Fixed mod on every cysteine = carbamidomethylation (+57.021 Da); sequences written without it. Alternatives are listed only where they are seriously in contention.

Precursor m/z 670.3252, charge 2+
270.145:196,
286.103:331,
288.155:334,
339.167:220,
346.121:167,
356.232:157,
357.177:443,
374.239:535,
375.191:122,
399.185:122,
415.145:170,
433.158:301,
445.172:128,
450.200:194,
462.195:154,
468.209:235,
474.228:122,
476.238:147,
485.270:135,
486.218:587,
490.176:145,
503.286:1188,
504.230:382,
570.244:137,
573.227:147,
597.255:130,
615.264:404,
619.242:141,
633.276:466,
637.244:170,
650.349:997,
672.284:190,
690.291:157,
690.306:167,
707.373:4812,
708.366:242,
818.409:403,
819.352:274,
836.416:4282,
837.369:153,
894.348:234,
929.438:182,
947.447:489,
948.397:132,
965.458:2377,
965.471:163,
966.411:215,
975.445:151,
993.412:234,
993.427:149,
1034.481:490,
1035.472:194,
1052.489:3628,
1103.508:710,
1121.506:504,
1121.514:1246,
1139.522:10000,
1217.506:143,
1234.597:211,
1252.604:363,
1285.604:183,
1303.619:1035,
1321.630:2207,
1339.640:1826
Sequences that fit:
1. SLSSEEGFEQVK [99%]
Chemical formula: C57H90N14O23
Share of listed intensity explained: 81%
Backbone bonds with an ion: 9 of 11
Neutral mass: 1338.636 Da
Order taken from the database: Q10-K12
Assignments: y3 374.239 | y4 503.286 | y5 650.349 | y6 707.373 | y7 836.416 | y8 965.458 | y9 1052.489 | y10 1139.522 | y11 1252.604 | b3 288.155 | b4 375.191 | b5 504.230 | b6 633.276 | b7 690.291 | b8 837.369 | b9 966.411 | y3-H2O 356.232 | y4-H2O 485.270 | y7-H2O 818.409 | y8-H2O 947.447 | y8-H2O++ 474.228 | y9-H2O 1034.481 | y9-NH3 1035.472 | y10-H2O 1121.514 | y11-H2O 1234.597 | b3-H2O 270.145 | b4-H2O 357.177 | b5-H2O 486.218 | b6-H2O 615.264 | b7-H2O 672.284 | b8-H2O 819.352 | b9-H2O 948.397 | a5 476.238 | p 1339.640 | SSEE internal 433.158 | GFEQ internal 462.195

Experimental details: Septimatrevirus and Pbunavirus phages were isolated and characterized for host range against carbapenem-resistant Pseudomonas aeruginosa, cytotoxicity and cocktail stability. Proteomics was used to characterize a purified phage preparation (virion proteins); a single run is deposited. Proteolysis was carried out with trypsin. Instrument: timsTOF HT.